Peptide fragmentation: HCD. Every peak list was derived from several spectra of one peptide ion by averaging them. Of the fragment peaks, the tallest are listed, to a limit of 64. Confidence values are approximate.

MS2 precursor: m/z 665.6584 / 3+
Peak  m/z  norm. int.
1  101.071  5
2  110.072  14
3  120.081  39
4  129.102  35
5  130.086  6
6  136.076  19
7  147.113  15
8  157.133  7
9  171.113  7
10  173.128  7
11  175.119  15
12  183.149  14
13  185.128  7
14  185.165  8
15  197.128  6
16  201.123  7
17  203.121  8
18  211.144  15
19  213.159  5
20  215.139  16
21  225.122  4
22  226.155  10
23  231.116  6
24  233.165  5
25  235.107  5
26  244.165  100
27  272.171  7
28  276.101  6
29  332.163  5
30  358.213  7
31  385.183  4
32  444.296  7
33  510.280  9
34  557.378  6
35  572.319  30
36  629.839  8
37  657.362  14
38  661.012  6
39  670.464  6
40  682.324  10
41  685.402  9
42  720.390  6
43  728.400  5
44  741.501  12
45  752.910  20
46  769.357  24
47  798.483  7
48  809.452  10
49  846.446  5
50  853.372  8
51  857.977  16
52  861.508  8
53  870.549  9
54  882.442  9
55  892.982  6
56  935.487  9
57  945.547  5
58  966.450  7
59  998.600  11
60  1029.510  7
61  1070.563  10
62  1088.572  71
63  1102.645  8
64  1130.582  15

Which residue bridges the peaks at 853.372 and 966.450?
The gap amounts to 113.078; the matching residue is leucine or isoleucine (L/I) at residue mass 113.084.

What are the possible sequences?
DDKSYPFIFLSGDTHPR
Est. probability: 99%

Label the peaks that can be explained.
* 175.119 = y(1)
* 272.171 = y(2)
* 510.280 = y(4)
* 682.324 = y(6)
* 769.357 = y(7)
* 385.183 = y(7)++
* 882.442 = y(8)
* 1029.510 = y(9)
* 853.372 = b(7)
* 966.450 = b(8)
* 358.213 = internal PFI
* 110.072 = H immonium
* 120.081 = F immonium
* 136.076 = Y immonium

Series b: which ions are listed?
b7 and b8.

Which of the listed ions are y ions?
y1, y2, y4, y6, y7, y8 and y9.

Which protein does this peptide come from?
UvrABC system protein C (uvrC, P0A8G0), residues 98 to 114.

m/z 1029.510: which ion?
m/z 1029.510 = y(9); the last 9 residues (FLSGDTHPR), charge 1+.